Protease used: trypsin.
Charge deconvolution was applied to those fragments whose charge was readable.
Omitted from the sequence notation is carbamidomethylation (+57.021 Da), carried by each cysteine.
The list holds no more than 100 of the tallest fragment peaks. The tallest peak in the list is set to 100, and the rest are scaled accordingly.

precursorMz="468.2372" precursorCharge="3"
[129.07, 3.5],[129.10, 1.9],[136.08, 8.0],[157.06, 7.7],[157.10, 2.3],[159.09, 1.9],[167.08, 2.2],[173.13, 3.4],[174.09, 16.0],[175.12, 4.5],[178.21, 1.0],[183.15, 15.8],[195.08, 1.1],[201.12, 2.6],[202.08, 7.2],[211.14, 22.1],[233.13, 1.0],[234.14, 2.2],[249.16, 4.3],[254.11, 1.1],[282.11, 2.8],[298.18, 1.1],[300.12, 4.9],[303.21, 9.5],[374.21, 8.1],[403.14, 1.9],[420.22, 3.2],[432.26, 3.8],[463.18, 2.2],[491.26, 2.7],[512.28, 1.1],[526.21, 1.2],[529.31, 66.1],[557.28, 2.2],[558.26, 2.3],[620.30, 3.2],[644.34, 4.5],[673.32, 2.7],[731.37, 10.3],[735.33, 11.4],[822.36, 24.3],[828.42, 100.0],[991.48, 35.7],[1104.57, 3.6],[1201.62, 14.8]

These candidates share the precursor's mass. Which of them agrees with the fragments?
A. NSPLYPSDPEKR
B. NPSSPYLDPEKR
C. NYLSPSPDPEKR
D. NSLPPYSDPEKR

Option A.

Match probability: 99%
Peak labels:
828.42: y7
529.31: y4
991.48: y8
211.14: internal PL
174.09: a2
183.15: internal PL-CO
1201.62: y10
731.37: y6
303.21: y2
374.21: internal PLY
136.08: imm. Y
202.08: b2
300.12: internal PSD
175.12: y1
644.34: y5
432.26: y3
1104.57: y9
282.11: b3-NH3
673.32: internal PLYPSD
557.28: b5-H2O
463.18: internal YPSD
526.21: internal PSDPE
512.28: y4-NH3
298.18: internal SPL